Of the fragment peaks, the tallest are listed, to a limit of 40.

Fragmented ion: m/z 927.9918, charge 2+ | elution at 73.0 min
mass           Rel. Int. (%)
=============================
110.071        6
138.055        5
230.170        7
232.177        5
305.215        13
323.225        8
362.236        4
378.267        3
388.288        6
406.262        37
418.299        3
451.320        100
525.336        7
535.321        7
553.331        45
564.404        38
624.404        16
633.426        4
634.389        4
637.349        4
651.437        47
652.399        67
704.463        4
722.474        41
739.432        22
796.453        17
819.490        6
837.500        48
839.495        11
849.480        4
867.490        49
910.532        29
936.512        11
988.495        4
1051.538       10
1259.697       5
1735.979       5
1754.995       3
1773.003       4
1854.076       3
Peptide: [TMTpro]-TFVSGAC[Trioxidation]DASIK[TMTpro]
Confidence in the match: highly likely, 90%
Share of listed intensity explained: 83%; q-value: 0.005; Order taken from the database: none
Identified fragments: [(451.320, "y1"), (652.399, "b3"), (867.490, "b6"), (837.500, "y5"), (651.437, "y3"), (553.331, "b2"), (722.474, "y4"), (564.404, "y2"), (406.262, "b1"), (739.432, "b4"), (796.453, "b5"), (624.404, "a3"), (305.215, "intact tag"), (839.495, "a6"), (525.336, "a2"), (535.321, "b2-H2O"), (819.490, "y5-H2O"), (634.389, "b3-H2O"), (988.495, "y6"), (633.426, "y3-H2O"), (704.463, "y4-H2O"), (849.480, "b6-H2O"), (378.267, "a1")]

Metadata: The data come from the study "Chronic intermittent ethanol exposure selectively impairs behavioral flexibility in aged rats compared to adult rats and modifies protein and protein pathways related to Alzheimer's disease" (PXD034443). Sample origin: Rattus norvegicus. Sample conditions: material: hippocampus; time: aged (70 weeks old at start); tmt mix: ethanol gavage and water gavage rats; fraction: 3. Proteins were subjected to digestion with trypsin. The experiment used Q Exactive HF as its mass spectrometer.